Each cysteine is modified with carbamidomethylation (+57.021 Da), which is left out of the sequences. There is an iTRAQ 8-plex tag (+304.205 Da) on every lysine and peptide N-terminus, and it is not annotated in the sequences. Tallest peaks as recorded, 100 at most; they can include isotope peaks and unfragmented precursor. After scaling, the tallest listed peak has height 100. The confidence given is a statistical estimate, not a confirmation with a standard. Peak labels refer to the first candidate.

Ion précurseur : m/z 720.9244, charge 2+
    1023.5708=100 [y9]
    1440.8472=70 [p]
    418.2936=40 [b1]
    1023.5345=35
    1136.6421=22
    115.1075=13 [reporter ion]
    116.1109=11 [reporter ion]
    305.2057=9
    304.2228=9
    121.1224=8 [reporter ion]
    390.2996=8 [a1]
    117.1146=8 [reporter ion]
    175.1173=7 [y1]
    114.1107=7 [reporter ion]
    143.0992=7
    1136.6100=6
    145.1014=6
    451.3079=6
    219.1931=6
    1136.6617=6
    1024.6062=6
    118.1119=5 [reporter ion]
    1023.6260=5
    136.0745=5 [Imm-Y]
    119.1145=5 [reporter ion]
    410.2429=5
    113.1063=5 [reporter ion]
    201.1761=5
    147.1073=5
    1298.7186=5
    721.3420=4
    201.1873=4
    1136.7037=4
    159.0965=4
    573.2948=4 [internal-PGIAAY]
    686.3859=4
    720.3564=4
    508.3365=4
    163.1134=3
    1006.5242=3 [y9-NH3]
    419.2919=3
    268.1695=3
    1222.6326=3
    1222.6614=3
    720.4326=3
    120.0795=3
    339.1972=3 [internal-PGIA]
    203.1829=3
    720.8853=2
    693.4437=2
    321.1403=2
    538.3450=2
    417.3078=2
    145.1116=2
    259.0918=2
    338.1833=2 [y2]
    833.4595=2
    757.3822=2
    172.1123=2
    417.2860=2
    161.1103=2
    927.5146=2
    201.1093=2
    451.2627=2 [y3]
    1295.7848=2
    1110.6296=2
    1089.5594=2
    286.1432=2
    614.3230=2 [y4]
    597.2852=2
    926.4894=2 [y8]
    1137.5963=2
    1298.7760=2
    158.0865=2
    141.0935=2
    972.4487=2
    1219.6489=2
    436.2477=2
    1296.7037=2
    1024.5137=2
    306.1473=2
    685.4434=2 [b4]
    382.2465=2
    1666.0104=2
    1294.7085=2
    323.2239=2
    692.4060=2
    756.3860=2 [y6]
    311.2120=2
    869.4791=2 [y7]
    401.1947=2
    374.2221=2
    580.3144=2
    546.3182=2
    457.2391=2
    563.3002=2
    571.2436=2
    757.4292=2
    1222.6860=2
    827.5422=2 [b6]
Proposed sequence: LPGIAAYIYR
Estimated confidence: confident, 99%
Precursor error: -7.0 ppm; Bonds covered: 8 of 9; Precursor neutral mass: 1439.834 Da

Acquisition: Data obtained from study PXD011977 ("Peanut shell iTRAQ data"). Source species: Arachis hypogaea. The sample: run type: fraction series; material: shell; extract: high-pH reversed-phase peptide fraction; itraq channels: mixed treatment conditions. The proteins underwent trypsin digestion. The data come from TripleTOF 5600.